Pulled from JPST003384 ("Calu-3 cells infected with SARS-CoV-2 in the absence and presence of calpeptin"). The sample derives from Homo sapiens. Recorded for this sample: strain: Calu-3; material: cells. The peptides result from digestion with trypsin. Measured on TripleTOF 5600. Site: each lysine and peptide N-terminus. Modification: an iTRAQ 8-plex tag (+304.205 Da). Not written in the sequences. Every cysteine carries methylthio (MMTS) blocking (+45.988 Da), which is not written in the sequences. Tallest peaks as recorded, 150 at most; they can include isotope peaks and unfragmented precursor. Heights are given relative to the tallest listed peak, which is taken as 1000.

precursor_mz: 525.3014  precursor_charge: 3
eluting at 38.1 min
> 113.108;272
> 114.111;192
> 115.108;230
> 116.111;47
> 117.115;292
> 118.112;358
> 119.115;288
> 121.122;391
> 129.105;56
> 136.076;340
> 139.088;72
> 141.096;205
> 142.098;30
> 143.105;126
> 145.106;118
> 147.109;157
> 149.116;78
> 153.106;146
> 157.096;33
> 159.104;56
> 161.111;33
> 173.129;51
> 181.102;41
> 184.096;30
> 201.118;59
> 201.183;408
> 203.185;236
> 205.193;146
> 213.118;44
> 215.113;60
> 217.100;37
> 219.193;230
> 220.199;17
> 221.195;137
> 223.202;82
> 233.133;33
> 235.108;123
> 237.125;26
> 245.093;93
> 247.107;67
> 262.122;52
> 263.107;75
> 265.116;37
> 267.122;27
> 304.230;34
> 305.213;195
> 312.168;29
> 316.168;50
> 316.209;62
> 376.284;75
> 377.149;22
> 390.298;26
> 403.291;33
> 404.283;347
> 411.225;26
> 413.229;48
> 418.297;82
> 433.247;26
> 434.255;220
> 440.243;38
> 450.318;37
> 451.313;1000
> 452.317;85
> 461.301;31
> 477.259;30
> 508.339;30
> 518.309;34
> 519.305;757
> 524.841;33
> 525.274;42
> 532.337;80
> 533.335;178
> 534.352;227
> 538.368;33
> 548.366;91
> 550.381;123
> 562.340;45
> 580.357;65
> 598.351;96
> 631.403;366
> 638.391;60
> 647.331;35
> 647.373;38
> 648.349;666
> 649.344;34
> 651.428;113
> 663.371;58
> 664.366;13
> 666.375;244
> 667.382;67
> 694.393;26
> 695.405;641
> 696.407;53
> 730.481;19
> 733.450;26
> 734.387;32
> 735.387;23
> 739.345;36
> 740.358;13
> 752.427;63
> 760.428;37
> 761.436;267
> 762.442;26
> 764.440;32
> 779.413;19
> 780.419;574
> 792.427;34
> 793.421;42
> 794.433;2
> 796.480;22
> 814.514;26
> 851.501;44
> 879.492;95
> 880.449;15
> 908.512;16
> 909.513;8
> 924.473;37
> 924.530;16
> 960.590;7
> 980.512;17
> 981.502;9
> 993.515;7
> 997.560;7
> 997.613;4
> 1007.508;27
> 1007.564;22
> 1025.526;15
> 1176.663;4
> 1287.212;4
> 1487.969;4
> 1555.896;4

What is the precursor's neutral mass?
1572.882 Da, which is the difference m/z − 1.00728 multiplied by 3.

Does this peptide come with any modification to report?
Yes, it is modified: oxidation on M7.

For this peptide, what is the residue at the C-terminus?
Residue: lysine (K).

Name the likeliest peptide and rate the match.
1) VDFNVPM[Oxidation]K: 99%

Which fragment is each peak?
ion	m/z
y_1+	451.313
b_2+	519.305
y_3+	695.405
b_4+	780.419
tag reporter	121.122
y_3-CH4SO+	631.403
tag reporter	118.112
b_1+	404.283
tag reporter	117.115
tag reporter	119.115
tag reporter	113.108
b_3+	666.375
tag reporter	115.108
y_2-CH4SO+	534.352
cleaved tag	305.213
tag reporter	114.111
y_2+	598.351
b_5+	879.492
y_1+ isotope	452.317
a_1+	376.284
b_3+ isotope	667.382
a_4+	752.427
a_3+	638.391
y_3+ isotope	696.407
tag reporter	116.111
y_5+	908.512
y_5+ isotope	909.513

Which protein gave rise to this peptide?
Phosphoglycerate kinase 1 (PGK1, P00558), residues 23 to 30; the same sequence is also encoded elsewhere (other genes: 1).